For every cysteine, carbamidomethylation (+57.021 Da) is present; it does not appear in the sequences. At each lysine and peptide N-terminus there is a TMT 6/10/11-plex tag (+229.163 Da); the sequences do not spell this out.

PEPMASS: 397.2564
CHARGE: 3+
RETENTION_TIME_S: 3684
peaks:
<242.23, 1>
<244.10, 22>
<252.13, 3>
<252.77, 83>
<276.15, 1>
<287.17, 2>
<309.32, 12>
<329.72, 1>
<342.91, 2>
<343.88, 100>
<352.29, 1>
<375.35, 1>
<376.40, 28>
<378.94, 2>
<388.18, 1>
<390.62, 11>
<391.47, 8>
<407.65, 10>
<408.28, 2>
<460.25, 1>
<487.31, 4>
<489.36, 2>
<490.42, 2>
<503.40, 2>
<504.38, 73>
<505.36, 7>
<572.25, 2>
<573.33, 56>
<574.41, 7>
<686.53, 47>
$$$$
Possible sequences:
- GSVVLEK: leaning, 80%
- GEALTLK: doubtful, 10%
The evidence is split between these peptides.
Ion assignments (first sequence): y1 at 376.40, b6++ at 407.65, y2-H2O at 487.31, b4 at 572.25

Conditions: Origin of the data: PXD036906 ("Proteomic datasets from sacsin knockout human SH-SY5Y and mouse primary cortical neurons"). The sample derives from Mus musculus. The proteins had been digested by trypsin. How were the ions fragmented? By CID. Fragments were measured at unit resolution, so match them within 0.5 m/z.